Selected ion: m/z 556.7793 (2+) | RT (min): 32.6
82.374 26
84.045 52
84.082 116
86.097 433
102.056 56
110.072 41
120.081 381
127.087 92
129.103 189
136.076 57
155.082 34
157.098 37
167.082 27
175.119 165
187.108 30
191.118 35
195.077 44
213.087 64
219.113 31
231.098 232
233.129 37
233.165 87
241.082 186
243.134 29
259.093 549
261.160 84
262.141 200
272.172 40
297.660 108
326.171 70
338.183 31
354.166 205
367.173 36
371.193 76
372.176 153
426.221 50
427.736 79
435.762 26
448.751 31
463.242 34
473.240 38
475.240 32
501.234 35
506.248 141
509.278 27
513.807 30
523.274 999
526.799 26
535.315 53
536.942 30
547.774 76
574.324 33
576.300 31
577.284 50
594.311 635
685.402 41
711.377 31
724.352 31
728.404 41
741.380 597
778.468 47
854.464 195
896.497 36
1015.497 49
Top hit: EELFAPGH[Carbamidomethyl]R (likely)
Neutral mass: 1111.544 Da
Assignments: immonium E-H2O (84.045); immonium L/I (86.097); a_1 (102.056); immonium H (110.072); immonium F (120.081); int(PG-CO) (127.087); int(PG) (155.082); y_1 (175.119); int(FA-CO) (191.118); int(FA) (219.113); a_2 (231.098); int(LF-CO) (233.165); b_2-H2O (241.082); int(EL) (243.134); b_2 (259.093); int(LF) (261.160); y_4 2+ (262.141); y_5 2+ (297.660); b_3-H2O (354.166); y_6 2+ (371.193); b_3 (372.176); y_3 (426.221); y_7 2+ (427.736); b_4-H2O (501.234); y_4-NH3 (506.248); y_4 (523.274); precursor-H2O 2+ (547.774); y_5-NH3 (577.284); y_5 (594.311); y_6-NH3 (724.352); y_6 (741.380); y_7 (854.464)

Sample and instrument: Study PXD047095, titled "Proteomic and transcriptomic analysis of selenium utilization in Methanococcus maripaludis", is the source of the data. The biological material was derived from Methanococcus maripaludis. Experimental condition: strain: JJ (DSM 2067); genome: CP026606; material: cells; medium: McSe medium. The protease used was trypsin. Spectra were acquired by HCD fragmentation; the instrument was Q Exactive.